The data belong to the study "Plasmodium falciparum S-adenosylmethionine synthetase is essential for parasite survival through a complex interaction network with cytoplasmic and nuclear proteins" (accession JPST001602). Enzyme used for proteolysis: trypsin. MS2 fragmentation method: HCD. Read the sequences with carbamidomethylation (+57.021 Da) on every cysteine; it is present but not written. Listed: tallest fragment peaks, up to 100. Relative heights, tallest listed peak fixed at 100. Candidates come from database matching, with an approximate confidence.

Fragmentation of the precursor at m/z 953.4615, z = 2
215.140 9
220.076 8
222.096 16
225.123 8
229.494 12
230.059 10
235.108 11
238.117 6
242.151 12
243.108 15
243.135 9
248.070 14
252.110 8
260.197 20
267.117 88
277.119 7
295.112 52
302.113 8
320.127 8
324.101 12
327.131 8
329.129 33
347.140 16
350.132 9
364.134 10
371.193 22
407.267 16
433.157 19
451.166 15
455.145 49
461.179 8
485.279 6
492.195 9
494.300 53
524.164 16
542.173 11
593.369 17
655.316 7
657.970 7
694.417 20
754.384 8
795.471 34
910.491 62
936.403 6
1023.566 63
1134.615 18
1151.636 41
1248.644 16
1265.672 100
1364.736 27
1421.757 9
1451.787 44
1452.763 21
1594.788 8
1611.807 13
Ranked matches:
1. MYCSVNQLDTTVSFIK | high, 99%
Calculated monoisotopic mass: 1904.9012 Da; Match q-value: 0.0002; Order taken from the database: M1-Y2, I15-K16
Ion assignments: internal CS-CO = 220.076, internal CS-H2O = 230.059, internal SF = 235.108, internal QL = 242.151, internal NQ = 243.108, internal CS = 248.070, y(2) = 260.197, a(2) = 267.117, b(2) = 295.112, internal YC = 324.101, internal CSV-H2O = 329.129, internal CSV = 347.140, y(3) = 407.267, b(3) = 455.145, y(4) = 494.300, b(4)-H2O = 524.164, b(4) = 542.173, y(5) = 593.369, y(6) = 694.417, y(7) = 795.471, y(8) = 910.491, y(9) = 1023.566, y(10)-NH3 = 1134.615, y(10) = 1151.636, y(11)-NH3 = 1248.644, y(11) = 1265.672, y(12) = 1364.736, y(13) = 1451.787, y(14)-NH3 = 1594.788, y(14) = 1611.807